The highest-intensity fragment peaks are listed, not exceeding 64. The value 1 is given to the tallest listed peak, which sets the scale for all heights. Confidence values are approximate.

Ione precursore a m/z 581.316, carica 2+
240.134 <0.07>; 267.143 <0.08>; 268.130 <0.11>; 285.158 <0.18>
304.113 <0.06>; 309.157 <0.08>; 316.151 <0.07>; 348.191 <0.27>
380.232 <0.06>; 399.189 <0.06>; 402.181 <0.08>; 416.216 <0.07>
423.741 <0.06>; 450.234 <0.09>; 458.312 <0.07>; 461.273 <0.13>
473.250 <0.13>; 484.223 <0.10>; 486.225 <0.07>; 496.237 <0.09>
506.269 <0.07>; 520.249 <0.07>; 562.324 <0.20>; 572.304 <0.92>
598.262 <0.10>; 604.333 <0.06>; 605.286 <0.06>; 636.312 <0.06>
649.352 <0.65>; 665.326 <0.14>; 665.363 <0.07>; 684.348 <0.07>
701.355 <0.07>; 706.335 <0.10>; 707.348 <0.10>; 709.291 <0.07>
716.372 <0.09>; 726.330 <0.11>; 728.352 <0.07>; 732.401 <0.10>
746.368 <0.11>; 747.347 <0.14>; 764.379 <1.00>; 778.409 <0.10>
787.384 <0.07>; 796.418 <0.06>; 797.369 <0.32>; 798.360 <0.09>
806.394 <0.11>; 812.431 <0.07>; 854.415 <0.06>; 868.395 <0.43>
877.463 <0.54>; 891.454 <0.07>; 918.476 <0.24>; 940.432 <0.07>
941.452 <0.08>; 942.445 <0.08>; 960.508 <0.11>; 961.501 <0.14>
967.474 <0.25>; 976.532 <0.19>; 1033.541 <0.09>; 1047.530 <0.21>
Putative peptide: QGVLDSTLNSK (prob. 0.99)
Molecular formula: C48H84N14O19
Theoretical neutral mass: 1160.6037 Da
Share of listed intensity explained: 52%
Cleavages seen: 8 of 10
Measured neutral mass: 1160.617 Da
Peptide ends: one end was not made by the enzyme
Peak identities: {"267.143": "b3-H2O", "268.130": "b3-NH3", "285.158": "b3", "304.113": "DST internal", "316.151": "LDS internal", "348.191": "y3", "380.232": "b4-H2O", "416.216": "STLN internal", "461.273": "y4", "496.237": "b5-NH3", "562.324": "y5", "572.304": "prec-H2O++", "649.352": "y6", "701.355": "b7", "746.368": "y7-H2O", "747.347": "y7-NH3", "764.379": "y7", "796.418": "b8-H2O", "877.463": "y8", "976.532": "y9", "1033.541": "y10"}

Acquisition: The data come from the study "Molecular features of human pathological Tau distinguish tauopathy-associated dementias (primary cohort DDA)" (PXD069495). Organism(s): Homo sapiens. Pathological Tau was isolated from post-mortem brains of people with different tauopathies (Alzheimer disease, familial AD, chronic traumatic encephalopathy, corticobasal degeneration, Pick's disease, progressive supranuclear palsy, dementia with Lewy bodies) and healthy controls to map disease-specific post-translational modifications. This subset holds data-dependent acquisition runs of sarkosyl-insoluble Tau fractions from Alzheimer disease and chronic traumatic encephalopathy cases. Sample conditions: material: cerebral cortex; clinical group: Alzheimer disease; extract: sarkosyl-insoluble fraction. Protein digestion was performed with trypsin. Tandem mass spectra were obtained on timsTOF Pro.